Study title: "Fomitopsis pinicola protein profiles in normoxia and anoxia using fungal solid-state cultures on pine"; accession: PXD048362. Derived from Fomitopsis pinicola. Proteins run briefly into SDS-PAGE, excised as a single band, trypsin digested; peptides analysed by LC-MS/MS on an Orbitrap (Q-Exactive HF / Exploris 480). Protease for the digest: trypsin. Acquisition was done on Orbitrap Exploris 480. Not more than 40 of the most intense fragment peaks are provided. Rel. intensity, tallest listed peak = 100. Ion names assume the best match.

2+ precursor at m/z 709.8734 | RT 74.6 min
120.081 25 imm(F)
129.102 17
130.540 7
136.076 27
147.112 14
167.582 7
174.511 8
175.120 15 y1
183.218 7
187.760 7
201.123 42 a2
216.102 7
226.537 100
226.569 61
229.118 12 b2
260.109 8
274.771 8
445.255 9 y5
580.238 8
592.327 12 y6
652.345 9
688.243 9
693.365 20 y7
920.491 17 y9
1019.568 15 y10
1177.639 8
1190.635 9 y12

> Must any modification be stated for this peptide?
No, there is none to report.

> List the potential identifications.
1. DIGNVNITFGVGGR [firm]

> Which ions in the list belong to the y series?
y1, y5, y6, y7, y9, y10 and y12.

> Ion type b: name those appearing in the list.
b2.

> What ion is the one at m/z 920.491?
The peak at m/z 920.491 is the ion y9, which here means the last 9 residues (NITFGVGGR), charge 1+.